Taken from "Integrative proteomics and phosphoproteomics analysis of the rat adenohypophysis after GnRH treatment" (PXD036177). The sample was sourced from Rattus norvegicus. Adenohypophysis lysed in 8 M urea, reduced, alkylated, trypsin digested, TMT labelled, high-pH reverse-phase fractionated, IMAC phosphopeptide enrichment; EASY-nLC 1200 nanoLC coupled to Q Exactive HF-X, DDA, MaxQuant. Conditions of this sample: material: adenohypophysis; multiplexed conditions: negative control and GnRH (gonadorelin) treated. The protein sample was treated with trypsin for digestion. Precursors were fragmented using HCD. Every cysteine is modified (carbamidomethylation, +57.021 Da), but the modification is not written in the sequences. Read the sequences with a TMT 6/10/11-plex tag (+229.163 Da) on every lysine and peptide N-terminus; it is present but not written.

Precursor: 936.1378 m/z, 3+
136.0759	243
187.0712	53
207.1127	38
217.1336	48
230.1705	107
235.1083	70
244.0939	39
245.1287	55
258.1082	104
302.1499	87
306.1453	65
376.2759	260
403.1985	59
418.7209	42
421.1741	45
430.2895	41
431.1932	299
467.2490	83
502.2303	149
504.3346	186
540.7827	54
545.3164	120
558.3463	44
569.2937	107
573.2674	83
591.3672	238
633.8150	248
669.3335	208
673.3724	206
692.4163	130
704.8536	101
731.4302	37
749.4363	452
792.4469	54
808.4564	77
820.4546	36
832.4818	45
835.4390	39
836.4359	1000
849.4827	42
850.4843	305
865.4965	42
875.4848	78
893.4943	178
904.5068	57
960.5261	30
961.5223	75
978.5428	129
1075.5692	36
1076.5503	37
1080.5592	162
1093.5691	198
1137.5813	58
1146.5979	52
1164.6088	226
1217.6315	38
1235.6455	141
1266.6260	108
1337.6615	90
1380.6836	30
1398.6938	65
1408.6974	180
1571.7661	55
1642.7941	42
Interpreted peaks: 376.2759 = y1+, 504.3346 = y2+, 591.3672 = y3+, 692.4163 = y4+, 749.4363 = y5+, 850.4843 = y6+, 978.5428 = y7+, 1093.5691 = y8+, 1164.6088 = y9+, 1235.6455 = y10+, 430.2895 = b2+, 545.3164 = b3+, 673.3724 = b4+, 836.4359 = b5+, 1080.5592 = b7+, 1137.5813 = b8+, 1266.6260 = b9+, 1337.6615 = b10+, 1408.6974 = b11+, 1571.7661 = b12+, 1642.7941 = b13+, 731.4302 = y5-H2O+, 832.4818 = y6-H2O+, 960.5261 = y7-H2O+, 961.5223 = y7-NH3+, 1075.5692 = y8-H2O+, 1076.5503 = y8-NH3+, 1146.5979 = y9-H2O+, 1217.6315 = y10-H2O+, 187.0712 = internal GE, 207.1127 = internal AY-CO, 217.1336 = internal PF-CO, 235.1083 = internal AY, 244.0939 = internal DQ, 245.1287 = internal PF, 258.1082 = internal GEA, 302.1499 = internal PFG, 306.1453 = internal AAY, 421.1741 = internal YAAD, 431.1932 = internal PFGE, 502.2303 = internal PFGEA, 573.2674 = internal PFGEAA, 136.0759 = imm(Y), 230.1705 = intact tag
Ranked matches:
  TVDQYPFGEAAYAADQTGTSQK - 99%
Elemental formula: C118[13C]8H190N28[15N]2O42
Monoisotopic mass: 2805.3863 Da
Matched intensity: 79%
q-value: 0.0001
Order taken from the database: T1-V2, P6-F7